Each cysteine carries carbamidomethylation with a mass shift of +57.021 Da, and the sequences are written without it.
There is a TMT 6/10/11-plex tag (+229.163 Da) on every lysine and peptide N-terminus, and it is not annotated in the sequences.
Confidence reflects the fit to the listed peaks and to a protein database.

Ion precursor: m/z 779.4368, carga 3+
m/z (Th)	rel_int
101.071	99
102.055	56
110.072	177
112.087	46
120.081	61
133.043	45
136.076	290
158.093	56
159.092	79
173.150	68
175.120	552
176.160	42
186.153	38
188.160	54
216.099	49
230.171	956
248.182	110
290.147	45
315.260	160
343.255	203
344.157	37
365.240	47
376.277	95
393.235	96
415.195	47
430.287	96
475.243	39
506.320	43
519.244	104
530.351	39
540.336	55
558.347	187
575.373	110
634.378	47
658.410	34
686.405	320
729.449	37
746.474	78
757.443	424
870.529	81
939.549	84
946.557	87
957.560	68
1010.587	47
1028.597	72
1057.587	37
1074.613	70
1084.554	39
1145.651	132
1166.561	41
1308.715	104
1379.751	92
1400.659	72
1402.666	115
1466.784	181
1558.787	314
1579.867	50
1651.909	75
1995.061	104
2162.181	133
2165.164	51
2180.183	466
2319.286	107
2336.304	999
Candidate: ISQQALSAYAQAEKVDR
Confidence: 0.99
Runners-up: none in contention
PTMs: only the fixed ones; Molecular formula: C96[13C]8H172N26[15N]2O32; Monoisotopic mass: 2335.2902 Da; Precursor mass error: -0.7 ppm; Matched intensity: 70%; Backbone bonds with an ion: 14 of 16; Precursor neutral mass: 2335.289 Da; Order taken from the database: A12-E13, K14-V15
Explained peaks:
prec	2336.30
tag ion	230.17
y1	175.12
b5	757.44
b4	686.41
imm. Y	136.08
b1	343.26
b3	558.35
y11	1466.78
a1	315.26
b16	2162.18
y8	1145.65
y9	1308.72
imm. Q	101.07
b2	430.29
y10	1379.75
y6	946.56
b7-H2O	939.55
b6	870.53
y4	746.47
b8	1028.60
y7	1074.61
b7	957.56
y1-NH3	158.09
imm. E	102.06
b3-H2O	540.34
y12	1579.87
SQ internal	216.10
SQQA internal	415.20
b8-H2O	1010.59
imm. R-NH3	112.09
y2	290.15
a3	530.35
SQQ internal	344.16
y7-NH3	1057.59
y4-NH3	729.45
a4	658.41

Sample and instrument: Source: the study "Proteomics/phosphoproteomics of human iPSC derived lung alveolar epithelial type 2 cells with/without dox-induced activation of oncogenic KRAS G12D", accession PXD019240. Sample origin: Homo sapiens. Recorded for this sample: strain: iPSC line with NKX2-1 GFP and SFTPC tdTomato reporters; material: iPSC-derived alveolar epithelial type 2 cells; genotype: doxycycline-inducible KRAS G12D in AAVS1; extract: whole proteome; tmt mix: doxycycline vs vehicle. enzyme=trypsin. Data acquired on Q Exactive HF-X. Multiply charged fragments may be listed at their singly charged m/z, since the data were charge-deconvoluted.